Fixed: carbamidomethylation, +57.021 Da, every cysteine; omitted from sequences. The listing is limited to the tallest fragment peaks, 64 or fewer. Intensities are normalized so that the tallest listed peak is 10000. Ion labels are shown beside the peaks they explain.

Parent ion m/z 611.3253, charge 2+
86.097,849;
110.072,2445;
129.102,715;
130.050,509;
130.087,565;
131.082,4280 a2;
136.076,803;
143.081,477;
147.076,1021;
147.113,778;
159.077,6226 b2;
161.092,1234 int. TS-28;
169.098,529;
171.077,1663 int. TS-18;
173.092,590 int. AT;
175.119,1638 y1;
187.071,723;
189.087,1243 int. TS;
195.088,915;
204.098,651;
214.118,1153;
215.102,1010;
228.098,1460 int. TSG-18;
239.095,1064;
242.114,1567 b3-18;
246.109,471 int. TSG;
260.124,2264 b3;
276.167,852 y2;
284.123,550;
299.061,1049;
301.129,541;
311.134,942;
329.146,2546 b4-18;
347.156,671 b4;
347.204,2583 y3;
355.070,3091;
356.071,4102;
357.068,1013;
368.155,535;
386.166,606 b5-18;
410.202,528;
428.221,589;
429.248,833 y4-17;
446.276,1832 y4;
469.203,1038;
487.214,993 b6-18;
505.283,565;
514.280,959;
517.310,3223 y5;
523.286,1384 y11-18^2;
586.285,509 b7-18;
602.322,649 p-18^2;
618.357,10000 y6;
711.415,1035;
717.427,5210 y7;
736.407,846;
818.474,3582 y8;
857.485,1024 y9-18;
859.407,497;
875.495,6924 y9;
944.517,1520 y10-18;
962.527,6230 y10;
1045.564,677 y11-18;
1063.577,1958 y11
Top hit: SATSGTVTAVATR
Estimated probability: 0.99
Molecular formula: C49H88N16O20
Theoretical neutral mass: 1220.6361 Da
Bond coverage: 11 of 12
Protein: Thioesterase domain-containing protein (FRAAL4615, Q0RGX9)
Observed mass: 1220.636 Da
Residues the ladder does not order: S1-A2

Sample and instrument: Species sampled: Frankia alni ACN14a. Sample details: strain: ACN14a. Proteins were cut into peptides with trypsin. The instrument used was Q Exactive.